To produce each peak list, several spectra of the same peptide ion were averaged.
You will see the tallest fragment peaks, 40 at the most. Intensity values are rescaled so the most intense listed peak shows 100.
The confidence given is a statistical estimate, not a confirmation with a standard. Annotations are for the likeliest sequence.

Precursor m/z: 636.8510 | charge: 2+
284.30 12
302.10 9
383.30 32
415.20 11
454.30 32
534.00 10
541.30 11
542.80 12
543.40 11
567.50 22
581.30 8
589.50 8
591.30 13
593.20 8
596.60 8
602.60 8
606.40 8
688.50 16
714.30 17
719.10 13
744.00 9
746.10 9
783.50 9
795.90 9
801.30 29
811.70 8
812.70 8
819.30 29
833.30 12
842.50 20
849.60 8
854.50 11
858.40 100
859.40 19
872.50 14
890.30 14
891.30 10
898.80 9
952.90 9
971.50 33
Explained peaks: y3 at 383.30 | y4 at 454.30 | y5 at 567.50 | y6 at 714.30 | y7 at 801.30 | y8 at 858.40 | y9 at 971.50 | y10^2+ at 542.80 | b3 at 302.10 | b4 at 415.20 | b8 at 819.30 | b9 at 890.30 | b6-H2O at 541.30 | b9-H2O at 872.50 | y8 isotope at 859.40
Likeliest peptide: STIIGSFLANLH (99%)
Modified residues: none
Monoisotopic mass: 1271.6874 Da
Explained intensity: 60%
Residues the ladder does not order: S1-T2, N10-H12

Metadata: Source organism: Schizosaccharomyces pombe. The peptide ions were fragmented by CID. The fragment scans are low resolution (about ±0.5 m/z).